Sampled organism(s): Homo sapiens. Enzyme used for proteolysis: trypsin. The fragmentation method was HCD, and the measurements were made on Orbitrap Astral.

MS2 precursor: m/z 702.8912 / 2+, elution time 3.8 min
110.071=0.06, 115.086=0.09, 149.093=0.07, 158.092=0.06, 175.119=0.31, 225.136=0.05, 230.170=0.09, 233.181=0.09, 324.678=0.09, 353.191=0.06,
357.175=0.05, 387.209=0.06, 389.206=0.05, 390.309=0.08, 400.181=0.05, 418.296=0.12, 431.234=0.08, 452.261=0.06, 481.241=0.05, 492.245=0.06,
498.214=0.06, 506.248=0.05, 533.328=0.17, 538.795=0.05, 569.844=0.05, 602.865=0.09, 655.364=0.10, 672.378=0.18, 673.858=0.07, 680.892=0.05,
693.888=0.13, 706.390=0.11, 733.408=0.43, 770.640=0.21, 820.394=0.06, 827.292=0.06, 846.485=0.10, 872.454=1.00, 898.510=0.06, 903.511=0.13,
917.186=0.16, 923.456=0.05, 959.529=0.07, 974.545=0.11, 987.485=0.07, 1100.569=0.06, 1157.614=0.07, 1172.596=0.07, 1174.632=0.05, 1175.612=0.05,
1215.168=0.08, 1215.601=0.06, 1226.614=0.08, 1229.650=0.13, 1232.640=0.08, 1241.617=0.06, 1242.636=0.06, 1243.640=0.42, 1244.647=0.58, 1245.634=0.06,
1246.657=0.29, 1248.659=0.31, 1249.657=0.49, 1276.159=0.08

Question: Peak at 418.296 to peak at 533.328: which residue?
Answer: The peaks are 115.032 apart, matching aspartate (D) with residue mass 115.027.

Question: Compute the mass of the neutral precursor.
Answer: Taking the proton mass 1.00728 off the m/z and then multiplying by 2 gives 1403.768 Da.

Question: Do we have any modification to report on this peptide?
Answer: Yes - a TMTpro tag on the N-terminus.

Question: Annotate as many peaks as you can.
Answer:
y1 +R 175.119
y3 +QQ 431.234
y6 +LGA 672.378
y8 +AE 872.454
y9 +D 987.485
b1 +[+304.2071]-L 418.296
b2 +D 533.328
b4 +AE 733.408
b5 +L 846.485
b6 +G 903.511
b7 +A 974.545
y1-17 158.092
y6-17 655.364
a1 390.309
prec-18^2+ 693.888

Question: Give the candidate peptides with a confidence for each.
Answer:
* [+304.2071]-LDAELGAQQR	firm, 99%